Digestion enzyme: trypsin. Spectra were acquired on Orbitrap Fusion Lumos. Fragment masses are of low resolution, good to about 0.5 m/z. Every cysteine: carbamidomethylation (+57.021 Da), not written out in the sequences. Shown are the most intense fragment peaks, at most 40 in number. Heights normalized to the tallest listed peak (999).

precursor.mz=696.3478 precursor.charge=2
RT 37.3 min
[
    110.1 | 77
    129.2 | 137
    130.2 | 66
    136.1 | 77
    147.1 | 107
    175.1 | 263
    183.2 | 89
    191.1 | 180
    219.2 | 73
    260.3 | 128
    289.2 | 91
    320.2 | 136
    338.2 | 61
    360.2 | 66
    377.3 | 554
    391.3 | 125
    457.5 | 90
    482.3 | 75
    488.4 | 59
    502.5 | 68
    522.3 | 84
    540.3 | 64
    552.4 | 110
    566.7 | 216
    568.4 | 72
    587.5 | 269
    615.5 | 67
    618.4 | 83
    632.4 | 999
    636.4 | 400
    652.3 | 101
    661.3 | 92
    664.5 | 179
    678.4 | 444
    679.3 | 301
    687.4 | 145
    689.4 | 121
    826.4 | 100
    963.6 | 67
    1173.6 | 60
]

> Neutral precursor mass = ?
The calculation (m/z − 1.00728) × 2 returns 1390.681 Da.

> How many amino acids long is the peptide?
Number of residues: 11.

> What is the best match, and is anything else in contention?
{"M(+15.99)APIHHHYELK": "99%"}

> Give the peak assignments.
147.1 → y1
260.3 → y2
552.4 → y4
689.4 → y5
826.4 → y6
963.6 → y7
482.3 → y7++
1173.6 → y9
587.5 → y9++
219.2 → b2
502.5 → b8++
129.2 → y1-H2O
191.1 → a2
687.4 → parent-H2O++
110.1 → immonium H
136.1 → immonium Y